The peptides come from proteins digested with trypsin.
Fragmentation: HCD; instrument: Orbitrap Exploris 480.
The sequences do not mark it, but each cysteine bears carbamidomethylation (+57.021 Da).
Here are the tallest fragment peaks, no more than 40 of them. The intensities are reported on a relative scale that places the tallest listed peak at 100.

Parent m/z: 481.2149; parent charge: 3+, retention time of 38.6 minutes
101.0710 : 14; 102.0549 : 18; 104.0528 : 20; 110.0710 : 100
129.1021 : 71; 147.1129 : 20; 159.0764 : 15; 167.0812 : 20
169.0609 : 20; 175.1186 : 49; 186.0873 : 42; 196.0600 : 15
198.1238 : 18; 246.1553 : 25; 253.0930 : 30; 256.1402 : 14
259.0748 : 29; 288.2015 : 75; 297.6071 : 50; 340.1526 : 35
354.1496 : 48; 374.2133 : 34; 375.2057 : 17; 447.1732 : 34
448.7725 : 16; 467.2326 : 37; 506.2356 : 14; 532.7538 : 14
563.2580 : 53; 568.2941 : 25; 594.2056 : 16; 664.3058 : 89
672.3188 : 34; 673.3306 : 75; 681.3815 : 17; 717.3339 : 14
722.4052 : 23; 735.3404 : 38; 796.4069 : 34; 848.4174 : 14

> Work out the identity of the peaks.
102.0549 → E immonium
104.0528 → M immonium
110.0710 → H immonium
159.0764 → int TG
175.1186 → y1
246.1553 → y2
253.0930 → b2
297.6071 → b5++
354.1496 → b6++
447.1732 → b4
506.2356 → y4
563.2580 → y5
594.2056 → b5
664.3058 → y6
717.3339 → y7-H2O
735.3404 → y7
848.4174 → y8

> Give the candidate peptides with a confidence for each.
DHGHM(ox)LATGMEAR - 99%
Further peaks fit a co-eluting peptide: EM(ox)VMHDLGHAQR (3+, m/z 480.55): y3 374.2133, y5 568.2941, y6 681.3815, y7 796.4069